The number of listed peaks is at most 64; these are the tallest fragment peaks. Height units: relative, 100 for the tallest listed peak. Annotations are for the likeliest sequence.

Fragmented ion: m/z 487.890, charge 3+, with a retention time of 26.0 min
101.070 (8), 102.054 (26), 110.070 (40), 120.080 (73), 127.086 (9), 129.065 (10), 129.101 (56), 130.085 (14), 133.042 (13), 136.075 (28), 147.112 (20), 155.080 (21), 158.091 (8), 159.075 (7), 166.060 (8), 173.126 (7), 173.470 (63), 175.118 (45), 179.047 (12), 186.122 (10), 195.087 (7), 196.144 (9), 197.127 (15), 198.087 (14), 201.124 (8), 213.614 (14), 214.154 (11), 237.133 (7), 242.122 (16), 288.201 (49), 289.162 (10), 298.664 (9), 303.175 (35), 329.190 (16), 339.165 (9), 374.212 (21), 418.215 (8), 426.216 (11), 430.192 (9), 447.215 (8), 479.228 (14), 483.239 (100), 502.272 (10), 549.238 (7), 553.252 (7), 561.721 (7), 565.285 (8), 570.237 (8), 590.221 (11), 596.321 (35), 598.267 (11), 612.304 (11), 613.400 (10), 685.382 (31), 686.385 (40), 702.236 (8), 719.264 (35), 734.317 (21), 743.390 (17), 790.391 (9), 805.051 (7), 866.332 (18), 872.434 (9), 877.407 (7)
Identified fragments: 175.12: y1, 289.16: y2, 426.22: y3, 213.61: y3 2+, 483.24: y4, 242.12: y4 2+, 596.32: y5, 298.66: y5 2+, 743.39: y6, 872.43: y7, 186.12: b2, 430.19: b4, 590.22: b5, 719.26: b6, 866.33: b7, 158.09: y1-NH3, 702.24: b6-NH3, 102.05: immonium E, 110.07: immonium H, 120.08: immonium F, 133.04: immonium C(cam)
Rank 1: KGDEC[Carbamidomethyl]EFLGHNR
Confidence in the match: 0.99
Alternative assignments: none close
Bonds covered: 9 of 11 | Protein: Elongation factor Tu (ROHU_003787, A0A498NTL2) | Measured neutral mass: 1460.648 Da | Order taken from the database: K1-G2, D3-E4

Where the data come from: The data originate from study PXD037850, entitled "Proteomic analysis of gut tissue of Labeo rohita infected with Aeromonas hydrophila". Organism: Labeo rohita. Conditions of this sample: material: intestine tissue; treatment: vehicle (PBS injection); time: 48 hours post infection. Protein digestion was performed with trypsin. Instrument = Orbitrap Fusion; fragmentation = HCD.